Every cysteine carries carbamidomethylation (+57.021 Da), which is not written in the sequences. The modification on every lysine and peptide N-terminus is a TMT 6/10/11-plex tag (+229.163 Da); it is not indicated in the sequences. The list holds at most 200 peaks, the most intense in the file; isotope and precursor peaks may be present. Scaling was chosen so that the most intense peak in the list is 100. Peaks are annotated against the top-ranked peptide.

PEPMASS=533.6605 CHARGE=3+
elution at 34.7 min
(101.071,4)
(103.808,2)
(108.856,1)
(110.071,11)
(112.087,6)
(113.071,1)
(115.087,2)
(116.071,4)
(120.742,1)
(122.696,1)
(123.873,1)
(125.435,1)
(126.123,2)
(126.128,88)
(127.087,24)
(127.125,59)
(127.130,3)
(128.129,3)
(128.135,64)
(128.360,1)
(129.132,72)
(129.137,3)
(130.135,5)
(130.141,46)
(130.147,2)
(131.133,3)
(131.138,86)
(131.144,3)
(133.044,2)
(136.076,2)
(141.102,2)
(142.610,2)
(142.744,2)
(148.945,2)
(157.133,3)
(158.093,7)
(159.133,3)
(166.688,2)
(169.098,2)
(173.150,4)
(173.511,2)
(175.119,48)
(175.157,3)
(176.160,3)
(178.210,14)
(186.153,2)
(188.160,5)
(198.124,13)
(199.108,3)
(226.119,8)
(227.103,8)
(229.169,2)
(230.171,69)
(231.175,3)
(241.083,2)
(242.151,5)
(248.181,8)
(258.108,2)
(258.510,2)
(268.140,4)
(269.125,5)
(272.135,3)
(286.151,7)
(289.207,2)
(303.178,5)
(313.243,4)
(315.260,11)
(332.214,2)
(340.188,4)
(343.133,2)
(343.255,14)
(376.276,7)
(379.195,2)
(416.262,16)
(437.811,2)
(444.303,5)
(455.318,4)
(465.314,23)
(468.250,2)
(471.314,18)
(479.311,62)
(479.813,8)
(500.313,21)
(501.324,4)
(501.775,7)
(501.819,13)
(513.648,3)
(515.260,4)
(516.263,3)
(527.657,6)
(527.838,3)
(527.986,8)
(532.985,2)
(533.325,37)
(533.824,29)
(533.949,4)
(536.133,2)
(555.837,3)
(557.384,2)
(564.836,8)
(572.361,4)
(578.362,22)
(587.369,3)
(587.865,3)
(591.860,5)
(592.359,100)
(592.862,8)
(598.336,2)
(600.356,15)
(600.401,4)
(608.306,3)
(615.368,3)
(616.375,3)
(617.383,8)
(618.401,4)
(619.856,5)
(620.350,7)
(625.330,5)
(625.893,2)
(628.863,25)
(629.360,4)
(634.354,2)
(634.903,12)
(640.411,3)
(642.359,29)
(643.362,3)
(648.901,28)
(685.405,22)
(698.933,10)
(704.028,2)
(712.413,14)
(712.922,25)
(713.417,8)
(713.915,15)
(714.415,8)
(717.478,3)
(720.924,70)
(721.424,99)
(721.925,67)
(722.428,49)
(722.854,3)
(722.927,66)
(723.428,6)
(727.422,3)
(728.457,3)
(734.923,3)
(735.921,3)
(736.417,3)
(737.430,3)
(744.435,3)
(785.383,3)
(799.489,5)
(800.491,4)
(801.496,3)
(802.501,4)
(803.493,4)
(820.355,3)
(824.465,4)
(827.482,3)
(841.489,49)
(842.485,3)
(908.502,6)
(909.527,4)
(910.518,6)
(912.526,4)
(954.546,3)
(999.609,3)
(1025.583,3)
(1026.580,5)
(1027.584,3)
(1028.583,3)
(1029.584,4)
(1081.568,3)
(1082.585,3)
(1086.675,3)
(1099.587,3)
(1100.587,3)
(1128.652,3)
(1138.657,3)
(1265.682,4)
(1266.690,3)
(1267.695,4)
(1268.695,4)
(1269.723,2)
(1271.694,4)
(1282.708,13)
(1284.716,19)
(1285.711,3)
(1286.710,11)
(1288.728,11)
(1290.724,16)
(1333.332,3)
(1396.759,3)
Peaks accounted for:
| m/z | ion |
|---|---|
| 101.071 | immonium Q |
| 112.087 | immonium R-NH3 |
| 126.123 | reporter |
| 126.128 | reporter |
| 127.125 | reporter |
| 127.130 | reporter |
| 128.129 | reporter |
| 128.135 | reporter |
| 129.132 | reporter |
| 129.137 | reporter |
| 130.135 | reporter |
| 130.141 | reporter |
| 130.147 | reporter |
| 131.133 | reporter |
| 131.138 | reporter |
| 131.144 | reporter |
| 158.093 | y1-NH3 |
| 175.119 | y1 |
| 230.171 | intact tag |
| 231.175 | intact tag isotope |
| 286.151 | y2-NH3 |
| 303.178 | y2 |
| 315.260 | a1 |
| 340.188 | internal PQ(+0.98)I |
| 343.255 | b1 |
| 416.262 | y3 |
| 468.250 | internal PQ(+0.98)IQ |
| 471.314 | b2 |
| 479.311 | b4++ |
| 479.813 | b4++ isotope |
| 500.313 | y6++ |
| 527.657 | precursor-H2O+++ |
| 527.838 | b5++ |
| 527.986 | precursor-NH3+++ |
| 564.836 | y7++ |
| 572.361 | a3 |
| 592.359 | b6++ |
| 592.862 | b6++ isotope |
| 600.356 | b3 |
| 615.368 | internal QEK |
| 619.856 | y8-H2O++ |
| 620.350 | y8-NH3++ |
| 625.330 | y5-NH3 |
| 628.863 | y8++ |
| 629.360 | y8++ isotope |
| 642.359 | y5 |
| 643.362 | y5 isotope |
| 648.901 | b7++ |
| 999.609 | y6 |
| 1128.652 | y7 |
Proposed sequence: LQEKPQ(+0.98)IQR
Reliability: 98%
Alternative assignments: none close
Formula: C65[13C]8H125N17[15N]2O20; Calculated mass: 1597.9557 Da; Precursor mass error: +2.5 ppm; Backbone bonds with an ion: 8 of 8; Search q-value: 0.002; Species: Felis catus

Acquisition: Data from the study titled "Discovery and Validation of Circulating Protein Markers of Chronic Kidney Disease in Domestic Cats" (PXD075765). The sample was sourced from Felis catus. The study sought serum protein biomarkers for early detection of chronic kidney disease in domestic cats. Serum from cats with chronic kidney disease and healthy control cats was profiled by shotgun proteomics in two independent cohorts. The proteins were cleaved with trypsin. The mass spectrometer used for acquisition was Orbitrap Fusion Lumos.